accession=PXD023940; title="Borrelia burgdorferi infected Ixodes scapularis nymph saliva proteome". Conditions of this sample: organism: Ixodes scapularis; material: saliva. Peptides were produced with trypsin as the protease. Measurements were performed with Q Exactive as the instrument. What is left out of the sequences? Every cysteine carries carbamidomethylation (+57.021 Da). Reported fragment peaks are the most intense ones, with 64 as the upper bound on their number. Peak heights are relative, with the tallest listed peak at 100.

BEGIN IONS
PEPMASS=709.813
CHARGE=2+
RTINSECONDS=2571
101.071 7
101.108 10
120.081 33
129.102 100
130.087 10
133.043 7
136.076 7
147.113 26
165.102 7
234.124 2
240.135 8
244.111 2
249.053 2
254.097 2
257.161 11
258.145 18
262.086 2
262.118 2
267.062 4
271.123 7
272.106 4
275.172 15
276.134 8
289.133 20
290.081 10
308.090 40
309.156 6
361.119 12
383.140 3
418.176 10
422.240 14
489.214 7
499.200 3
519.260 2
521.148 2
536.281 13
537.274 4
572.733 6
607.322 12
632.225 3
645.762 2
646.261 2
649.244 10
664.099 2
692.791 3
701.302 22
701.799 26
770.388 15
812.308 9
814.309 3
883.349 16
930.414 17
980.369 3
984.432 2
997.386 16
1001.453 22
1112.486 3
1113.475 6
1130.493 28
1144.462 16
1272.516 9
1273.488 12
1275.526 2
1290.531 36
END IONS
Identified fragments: 147.113 = y(1); 275.172 = y(2); 422.240 = y(3); 536.281 = y(4); 607.322 = y(5); 770.388 = y(6); 930.414 = y(7); 1001.453 = y(8); 1130.493 = y(9); 1290.531 = y(10); 645.762 = y(10)^2; 289.133 = b(2); 418.176 = b(3); 489.214 = b(4); 649.244 = b(5); 812.308 = b(6); 883.349 = b(7); 997.386 = b(8); 499.200 = b(8)^2; 1144.462 = b(9); 572.733 = b(9)^2; 1272.516 = b(10); 129.102 = y(1)-H2O; 130.087 = y(1)-NH3; 257.161 = y(2)-H2O; 258.145 = y(2)-NH3; 519.260 = y(4)-NH3; 984.432 = y(8)-NH3; 1112.486 = y(9)-H2O; 1113.475 = y(9)-NH3; 1273.488 = y(10)-NH3; 271.123 = b(2)-H2O; 272.106 = b(2)-NH3; 632.225 = b(5)-NH3; 980.369 = b(8)-NH3; 101.108 = a(1); 701.302 = precursor-NH3^2; 234.124 = int. NF-CO; 262.086 = int. CE-CO; 262.118 = int. NF; 276.134 = int. FQ; 290.081 = int. CE; 361.119 = int. CEA; 521.148 = int. CEAC; 101.071 = imm(Q); 120.081 = imm(F); 133.043 = imm(C(cam)); 136.076 = imm(Y); 646.261 = y(10)^2 isotope; 701.799 = precursor-NH3^2 isotope
Best hit: KCEACYANFQK
P(correct): 99%
Modified residues: only the fixed ones
Calculated mass: 1417.6119 Da
Explained intensity: 88%
Backbone bonds with an ion: 10 of 10
From protein: Niemann-Pick type C1 domain-containing protein, putative (8052633, B7PQ15)
Protein positions: 97-107
Neutral mass: 1417.611 Da
Order not shown by the fragments: none